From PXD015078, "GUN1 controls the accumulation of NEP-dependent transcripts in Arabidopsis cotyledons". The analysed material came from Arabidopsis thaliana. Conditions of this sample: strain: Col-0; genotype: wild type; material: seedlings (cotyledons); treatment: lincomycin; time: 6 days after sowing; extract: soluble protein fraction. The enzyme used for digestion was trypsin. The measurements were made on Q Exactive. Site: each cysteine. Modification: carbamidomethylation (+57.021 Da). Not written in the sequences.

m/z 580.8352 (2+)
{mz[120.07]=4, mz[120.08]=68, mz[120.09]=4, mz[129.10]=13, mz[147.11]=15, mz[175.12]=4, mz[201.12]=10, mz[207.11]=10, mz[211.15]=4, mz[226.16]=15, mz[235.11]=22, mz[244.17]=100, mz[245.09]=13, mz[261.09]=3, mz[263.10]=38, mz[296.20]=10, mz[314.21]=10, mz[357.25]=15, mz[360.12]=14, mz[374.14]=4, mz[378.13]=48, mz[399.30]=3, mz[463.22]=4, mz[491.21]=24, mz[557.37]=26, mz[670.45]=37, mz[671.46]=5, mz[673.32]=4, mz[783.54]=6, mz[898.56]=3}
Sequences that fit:
  [Formyl]-SFDLLSLLPK, moderate, 75%
  S[Formyl]FDLLSLLPK, very weak, 15%
Peak assignments for the first candidate: 120.08 -> immonium F | 129.10 -> y1-H2O | 147.11 -> y1 | 201.12 -> LS internal | 211.15 -> LP internal | 226.16 -> y2-H2O | 235.11 -> a2 | 244.17 -> y2 | 245.09 -> b2-H2O | 263.10 -> b2 | 296.20 -> LLS-H2O internal | 314.21 -> LLS internal | 357.25 -> y3 | 360.12 -> b3-H2O | 378.13 -> b3 | 463.22 -> a4 | 491.21 -> b4 | 557.37 -> y5 | 670.45 -> y6 | 673.32 -> b6-H2O | 783.54 -> y7 | 898.56 -> y8